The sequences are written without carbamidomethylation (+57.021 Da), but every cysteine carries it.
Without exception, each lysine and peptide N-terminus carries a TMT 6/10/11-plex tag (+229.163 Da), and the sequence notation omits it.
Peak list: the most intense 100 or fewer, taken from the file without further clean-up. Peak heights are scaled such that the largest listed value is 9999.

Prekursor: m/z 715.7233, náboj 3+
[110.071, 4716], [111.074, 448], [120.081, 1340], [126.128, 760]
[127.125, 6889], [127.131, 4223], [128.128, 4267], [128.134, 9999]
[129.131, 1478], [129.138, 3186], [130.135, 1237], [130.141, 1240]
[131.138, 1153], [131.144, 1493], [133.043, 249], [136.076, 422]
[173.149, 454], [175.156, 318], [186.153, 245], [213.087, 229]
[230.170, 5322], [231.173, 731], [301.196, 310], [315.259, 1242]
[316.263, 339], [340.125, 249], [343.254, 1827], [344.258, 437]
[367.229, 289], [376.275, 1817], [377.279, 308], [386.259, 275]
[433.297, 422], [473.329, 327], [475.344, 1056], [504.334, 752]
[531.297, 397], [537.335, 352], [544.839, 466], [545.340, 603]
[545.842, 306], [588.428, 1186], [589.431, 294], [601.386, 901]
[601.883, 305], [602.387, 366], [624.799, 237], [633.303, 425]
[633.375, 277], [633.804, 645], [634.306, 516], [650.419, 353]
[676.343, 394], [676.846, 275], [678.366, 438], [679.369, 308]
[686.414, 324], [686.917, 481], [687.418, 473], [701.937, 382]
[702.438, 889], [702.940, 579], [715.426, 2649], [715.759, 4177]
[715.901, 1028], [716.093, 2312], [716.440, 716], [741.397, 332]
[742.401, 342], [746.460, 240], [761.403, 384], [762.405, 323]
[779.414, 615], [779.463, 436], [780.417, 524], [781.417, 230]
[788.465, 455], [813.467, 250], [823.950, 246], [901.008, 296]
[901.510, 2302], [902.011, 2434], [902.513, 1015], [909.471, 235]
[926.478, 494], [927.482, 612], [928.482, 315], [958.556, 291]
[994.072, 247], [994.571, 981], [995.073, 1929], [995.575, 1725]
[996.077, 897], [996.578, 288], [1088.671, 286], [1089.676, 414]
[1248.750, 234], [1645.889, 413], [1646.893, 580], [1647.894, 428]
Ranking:
1. HLGLESTCDDSIIVK: near certain, 99%
Mods: only the fixed ones; Bond coverage: 7 of 14; Residues the ladder does not order: L2-G3, S6-I12
Fragment ions:
| m/z | ion |
|---|---|
| 376.275 | y1 +K |
| 475.344 | y2 +V |
| 588.428 | y3 +I |
| 367.229 | b1 +H |
| 537.335 | b3 +LG |
| 650.419 | b4 +L |
| 779.463 | b5 +E |
| 386.259 | y5-NH3(2+) |
| 110.071 | imm H |
| 133.043 | imm C(cam) |
| 230.170 | cleaved tag |
| 126.128 | tag reporter |
| 127.125 | tag reporter |
| 127.131 | tag reporter |
| 128.128 | tag reporter |
| 128.134 | tag reporter |
| 129.131 | tag reporter |
| 129.138 | tag reporter |
| 130.135 | tag reporter |
| 130.141 | tag reporter |
| 131.138 | tag reporter |
| 131.144 | tag reporter |
| 111.074 | imm H M+1 |
| 231.173 | cleaved tag M+1 |
| 377.279 | y1 M+1 |
| 589.431 | y3 M+1 |

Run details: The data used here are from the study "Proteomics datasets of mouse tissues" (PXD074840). Biological source: Mus musculus. Recorded for this sample: strain: C57BL/6N; sex: male and female mixed in TMT set. The digest was prepared with trypsin. Note that the data were acquired on Orbitrap Exploris 240 with HCD fragmentation.